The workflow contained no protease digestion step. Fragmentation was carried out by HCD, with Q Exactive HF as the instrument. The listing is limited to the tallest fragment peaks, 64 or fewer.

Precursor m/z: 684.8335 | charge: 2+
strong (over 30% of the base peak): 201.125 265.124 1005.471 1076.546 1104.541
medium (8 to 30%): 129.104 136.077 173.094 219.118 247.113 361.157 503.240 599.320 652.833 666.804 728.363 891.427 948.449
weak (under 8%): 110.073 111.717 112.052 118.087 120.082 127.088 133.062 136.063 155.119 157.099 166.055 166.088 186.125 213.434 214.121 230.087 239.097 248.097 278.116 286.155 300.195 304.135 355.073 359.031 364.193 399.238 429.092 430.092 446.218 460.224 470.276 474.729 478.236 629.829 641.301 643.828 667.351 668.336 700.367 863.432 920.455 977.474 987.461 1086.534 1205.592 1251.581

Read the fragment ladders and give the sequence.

The precursor, m/z 684.8335 with charge state 2+, has neutral mass 1367.652 Da.

y series, read from the C-terminus, beginning at water plus a proton (19.018):
y1 118.087: +99.069 = V
y2 265.124: +147.037 = M(+15.99)
y3 364.193: +99.069 = V
y? 478.236: +114.043 = maybe N, or G + G
y? 641.301: +163.065 = Y
What is left from the last y ion to MH+: 727.36 = a stretch of undetermined residues

b series, reading in from the N-terminus, initial value a proton (1.007):
b2 286.155: +285.148 = a gap that could be E + R, or V + W
b3 399.238: +113.083 = L/I
b4 470.276: +71.038 = A
b5 599.320: +129.044 = E
b6 728.363: +129.043 = E
b7 891.427: +163.064 = Y
b8 948.449: +57.022 = G
b9 1005.471: +57.022 = G
b10 1104.541: +99.070 = V
b11 1251.581: +147.040 = M(+15.99)
Difference between MH+ less water and the last b ion: 99.07 = V

Result: (285.148 Da)LAEEYGGVM(+15.99)V, incomplete where a mass is shown. I and L are not distinguished.

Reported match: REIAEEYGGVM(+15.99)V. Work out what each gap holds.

RE weighs 285.144, for the gap of 285.148.
The whole peptide comes to 1367.639 Da, against 1367.652 measured.

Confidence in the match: 99%
Marked peaks:
y1	118.087
int(GV-CO)	129.104
imm(Y)	136.077
int(GV)	157.099
y2-CH4SO	201.125
int(GGV)	214.121
y2-H2O	247.113
y2	265.124
int(YGG)	278.116
b2	286.155
y3-CH4SO	300.195
int(GVM(+15.99))	304.135
int(GGVM(+15.99))	361.157
y3	364.193
b3	399.238
b7²⁺	446.218
b4	470.276
b8²⁺	474.729
y5	478.236
b9²⁺	503.240
b5	599.320
y6	641.301
prec-CH4SO²⁺	652.833
a6	700.367
b6	728.363
a7	863.432
b7	891.427
a8	920.455
b8	948.449
a9	977.474
b9-H2O	987.461
b9	1005.471
a10	1076.546
b10-H2O	1086.534
b10	1104.541
b11	1251.581